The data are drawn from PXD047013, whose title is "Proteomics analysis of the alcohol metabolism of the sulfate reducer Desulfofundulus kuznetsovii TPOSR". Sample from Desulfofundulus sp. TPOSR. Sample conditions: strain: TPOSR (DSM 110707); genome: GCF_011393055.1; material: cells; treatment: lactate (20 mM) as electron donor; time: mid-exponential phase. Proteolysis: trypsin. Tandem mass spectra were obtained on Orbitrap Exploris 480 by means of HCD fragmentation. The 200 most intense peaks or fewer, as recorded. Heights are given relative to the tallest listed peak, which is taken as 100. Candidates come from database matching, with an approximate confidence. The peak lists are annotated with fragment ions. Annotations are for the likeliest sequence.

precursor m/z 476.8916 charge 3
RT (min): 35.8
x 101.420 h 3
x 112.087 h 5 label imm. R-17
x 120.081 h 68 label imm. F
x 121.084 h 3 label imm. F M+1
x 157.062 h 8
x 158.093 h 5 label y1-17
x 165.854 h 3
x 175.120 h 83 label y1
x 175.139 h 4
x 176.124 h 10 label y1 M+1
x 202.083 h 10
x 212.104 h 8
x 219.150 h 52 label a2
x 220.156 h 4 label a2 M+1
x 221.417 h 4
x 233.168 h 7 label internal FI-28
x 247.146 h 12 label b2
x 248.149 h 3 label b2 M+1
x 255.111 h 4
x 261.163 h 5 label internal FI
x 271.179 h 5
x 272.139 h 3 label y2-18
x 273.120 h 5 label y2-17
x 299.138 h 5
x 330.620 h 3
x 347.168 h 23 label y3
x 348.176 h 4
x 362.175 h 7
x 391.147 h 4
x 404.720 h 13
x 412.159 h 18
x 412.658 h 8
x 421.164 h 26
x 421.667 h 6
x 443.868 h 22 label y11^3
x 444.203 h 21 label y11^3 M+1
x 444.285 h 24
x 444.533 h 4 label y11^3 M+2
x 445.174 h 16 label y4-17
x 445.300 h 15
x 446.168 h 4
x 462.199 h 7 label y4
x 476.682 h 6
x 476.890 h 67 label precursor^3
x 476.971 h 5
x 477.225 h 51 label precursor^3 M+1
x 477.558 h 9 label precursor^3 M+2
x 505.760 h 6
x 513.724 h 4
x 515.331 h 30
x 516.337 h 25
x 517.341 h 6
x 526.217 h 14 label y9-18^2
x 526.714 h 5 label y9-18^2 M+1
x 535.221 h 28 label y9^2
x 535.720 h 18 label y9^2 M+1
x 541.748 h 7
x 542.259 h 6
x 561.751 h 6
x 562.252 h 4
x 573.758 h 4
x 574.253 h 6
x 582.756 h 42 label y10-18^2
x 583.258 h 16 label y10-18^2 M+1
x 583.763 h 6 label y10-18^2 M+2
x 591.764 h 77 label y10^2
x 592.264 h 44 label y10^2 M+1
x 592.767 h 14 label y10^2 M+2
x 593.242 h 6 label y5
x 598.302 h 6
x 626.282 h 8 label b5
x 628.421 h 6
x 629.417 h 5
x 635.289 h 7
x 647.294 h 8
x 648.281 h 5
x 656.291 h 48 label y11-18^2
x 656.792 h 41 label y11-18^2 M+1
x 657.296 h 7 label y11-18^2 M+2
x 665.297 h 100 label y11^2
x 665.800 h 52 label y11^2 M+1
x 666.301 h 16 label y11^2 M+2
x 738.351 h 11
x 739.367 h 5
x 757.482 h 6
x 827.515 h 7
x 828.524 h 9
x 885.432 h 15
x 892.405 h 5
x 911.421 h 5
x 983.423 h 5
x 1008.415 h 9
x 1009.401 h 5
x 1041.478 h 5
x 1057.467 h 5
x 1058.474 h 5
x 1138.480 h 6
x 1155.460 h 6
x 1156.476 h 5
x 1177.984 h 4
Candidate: VFIVEPLMDGDR and a calcium ion in place of two protons (+37.947 Da), position not fixed by the fragments [strong]
Protein: Adenylylsulfate reductase subunit A (SAMN02745219_03058, A0A1M6L506)
Protein positions: 162-173